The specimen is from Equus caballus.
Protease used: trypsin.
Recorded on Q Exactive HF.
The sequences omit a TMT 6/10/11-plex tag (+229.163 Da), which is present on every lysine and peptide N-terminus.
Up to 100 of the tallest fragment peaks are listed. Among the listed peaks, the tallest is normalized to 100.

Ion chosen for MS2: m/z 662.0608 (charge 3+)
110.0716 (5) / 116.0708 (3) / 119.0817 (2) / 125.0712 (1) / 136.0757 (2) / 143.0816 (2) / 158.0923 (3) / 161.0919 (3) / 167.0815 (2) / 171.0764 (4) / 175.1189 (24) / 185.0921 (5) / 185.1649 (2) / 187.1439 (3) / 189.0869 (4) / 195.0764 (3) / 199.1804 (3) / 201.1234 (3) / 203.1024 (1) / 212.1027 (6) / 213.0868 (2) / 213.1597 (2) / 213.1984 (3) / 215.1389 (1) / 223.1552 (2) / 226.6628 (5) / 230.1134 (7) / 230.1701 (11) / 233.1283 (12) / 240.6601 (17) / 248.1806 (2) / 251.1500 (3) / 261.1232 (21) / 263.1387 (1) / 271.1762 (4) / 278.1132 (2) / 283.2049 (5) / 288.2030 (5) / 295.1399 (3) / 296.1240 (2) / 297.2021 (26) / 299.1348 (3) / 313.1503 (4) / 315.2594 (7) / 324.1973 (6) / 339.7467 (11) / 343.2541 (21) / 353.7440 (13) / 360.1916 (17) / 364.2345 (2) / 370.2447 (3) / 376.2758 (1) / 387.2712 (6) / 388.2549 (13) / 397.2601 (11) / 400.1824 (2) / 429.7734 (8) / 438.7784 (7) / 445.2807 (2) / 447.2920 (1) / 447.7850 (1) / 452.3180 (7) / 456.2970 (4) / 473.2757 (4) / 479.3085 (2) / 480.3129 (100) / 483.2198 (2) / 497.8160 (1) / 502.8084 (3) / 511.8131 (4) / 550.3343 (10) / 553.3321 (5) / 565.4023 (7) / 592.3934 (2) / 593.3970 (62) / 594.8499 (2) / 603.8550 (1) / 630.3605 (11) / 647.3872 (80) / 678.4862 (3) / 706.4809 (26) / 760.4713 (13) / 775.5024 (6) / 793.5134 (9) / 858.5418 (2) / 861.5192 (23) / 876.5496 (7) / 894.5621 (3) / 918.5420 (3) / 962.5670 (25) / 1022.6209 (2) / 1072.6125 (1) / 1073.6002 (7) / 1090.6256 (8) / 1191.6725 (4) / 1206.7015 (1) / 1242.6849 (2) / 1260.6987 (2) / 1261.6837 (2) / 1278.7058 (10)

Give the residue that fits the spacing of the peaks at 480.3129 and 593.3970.
The distance between the peaks is 113.0841, which fits the residue mass of leucine or isoleucine (L/I), 113.0841.

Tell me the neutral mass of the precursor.
Multiplying (m/z − 1.00728) by 3 gives a neutral mass of 1983.161 Da.

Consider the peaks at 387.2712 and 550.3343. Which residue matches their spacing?
Spacing 163.0631 -> tyrosine (Y), residue mass 163.0633.

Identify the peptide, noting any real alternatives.
IHLISTQTTIPYVLR
Assignment confidence: almost certain, 99%

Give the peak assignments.
110.07 imm. H; 136.08 imm. Y; 158.09 y1-NH3; 161.09 int ST-CO; 171.08 int ST-H2O; 175.12 y1; 185.09 int TT-H2O; 185.16 int VL-CO; 187.14 int TI-CO; 189.09 int ST; 201.12 int IS; 203.10 int TT; 212.10 int TQ-H2O; 213.16 int VL; 215.14 int TI; 223.16 int HL-CO; 230.11 int TQ; 230.17 whole tag; 233.13 int PY-CO; 240.66 b2++; 251.15 int HL; 261.12 int PY; 263.14 int YV; 271.18 y2-NH3; 288.20 y2; 297.20 b3++; 315.26 a1; 324.20 y5++; 343.25 b1; 353.74 b4++; 360.19 int PYV; 364.23 int HLI; 370.24 y3-NH3; 387.27 y3; 388.25 b5-H2O++; 397.26 b5++; 438.78 b6-H2O++; 447.79 b6++; 452.32 a2; 473.28 y8-NH3++; 480.31 b2; 502.81 b7-H2O++; 511.81 b7++; 550.33 y4; 553.33 b8-H2O++; 565.40 a3; 593.40 b3; 603.86 b9-H2O++; 630.36 y5-NH3; 647.39 y5; 678.49 a4; 706.48 b4; 760.47 y6; 775.50 b5-H2O; 793.51 b5; 861.52 y7; 876.55 b6-H2O; 894.56 b6; 962.57 y8; 1022.62 b7; 1072.61 y9-H2O; 1073.60 y9-NH3; 1090.63 y9; 1191.67 y10; 1206.70 b9-H2O; 1260.70 y11-H2O; 1261.68 y11-NH3; 1278.71 y11

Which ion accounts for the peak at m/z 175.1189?
The peak at m/z 175.1189 comes from y1, that is, the last residue (R), charge 1+.

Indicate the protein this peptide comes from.
Fibrinogen gamma chain (FGG, F6W2Y1), residues 266 to 280.

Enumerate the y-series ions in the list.
y1, y2, y3, y4, y5, y6, y7, y8, y9, y10 and y11.